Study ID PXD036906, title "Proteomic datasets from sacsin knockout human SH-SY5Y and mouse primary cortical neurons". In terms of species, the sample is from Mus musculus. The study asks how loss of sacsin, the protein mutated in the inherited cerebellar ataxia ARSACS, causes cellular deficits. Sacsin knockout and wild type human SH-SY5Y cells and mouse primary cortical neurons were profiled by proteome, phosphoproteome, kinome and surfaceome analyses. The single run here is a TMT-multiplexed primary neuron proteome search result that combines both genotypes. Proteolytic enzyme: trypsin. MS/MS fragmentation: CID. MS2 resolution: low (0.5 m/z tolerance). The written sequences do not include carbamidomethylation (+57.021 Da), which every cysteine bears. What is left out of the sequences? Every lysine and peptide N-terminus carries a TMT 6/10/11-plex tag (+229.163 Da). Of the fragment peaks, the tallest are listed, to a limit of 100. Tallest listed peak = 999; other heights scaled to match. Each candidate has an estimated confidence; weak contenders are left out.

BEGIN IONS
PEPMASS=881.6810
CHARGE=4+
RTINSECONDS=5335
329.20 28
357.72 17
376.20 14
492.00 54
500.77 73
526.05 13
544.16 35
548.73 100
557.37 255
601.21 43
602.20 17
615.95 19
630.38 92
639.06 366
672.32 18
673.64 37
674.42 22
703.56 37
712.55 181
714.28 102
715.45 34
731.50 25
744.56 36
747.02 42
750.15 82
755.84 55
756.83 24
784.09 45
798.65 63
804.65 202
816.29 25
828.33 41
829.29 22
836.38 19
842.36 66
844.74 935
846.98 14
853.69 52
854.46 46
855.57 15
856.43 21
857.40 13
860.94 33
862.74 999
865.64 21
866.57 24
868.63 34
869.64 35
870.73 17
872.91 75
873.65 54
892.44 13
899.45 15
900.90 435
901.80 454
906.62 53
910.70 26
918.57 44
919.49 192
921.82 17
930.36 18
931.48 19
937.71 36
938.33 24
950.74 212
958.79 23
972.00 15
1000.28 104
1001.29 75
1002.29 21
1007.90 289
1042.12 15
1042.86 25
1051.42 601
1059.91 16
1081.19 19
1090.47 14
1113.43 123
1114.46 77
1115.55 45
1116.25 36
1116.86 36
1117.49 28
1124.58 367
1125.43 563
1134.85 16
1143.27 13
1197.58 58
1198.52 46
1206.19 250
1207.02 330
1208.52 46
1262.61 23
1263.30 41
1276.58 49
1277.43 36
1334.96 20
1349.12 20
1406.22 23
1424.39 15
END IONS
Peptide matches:
  VSQGLNGDLYFSNVLPEDTREDYICYAR (99%)
Modified residues: only the fixed ones
Monoisotopic mass: 3522.6928 Da
Protein match: Neuronal cell adhesion molecule (Nrcam, Q810U4)
Position in protein: 188-215
Residues the ladder does not order: S2-Q3, N6-D8, P16-R28
Peaks accounted for:
ion	m/z
b1	329.20
b3	544.16
b9(2+)	557.37
b4	601.21
b4 13C	602.20
b11(2+)	712.55
b5	714.28
b5 13C	715.45
y18(3+)	750.15
y19(3+)	804.65
y13(2+)	844.74
b14(2+)	862.74
y14(2+)	900.90
b15(2+)	919.49
y15(2+)	950.74
b8	1000.28
b8 13C	1001.29
y16(2+)	1007.90
y17(2+)	1051.42
b9	1113.43
b9 13C	1114.46
y18(2+)	1124.58
y19(2+)	1206.19
y20(2+)	1262.61
b10	1276.58
b10 13C	1277.43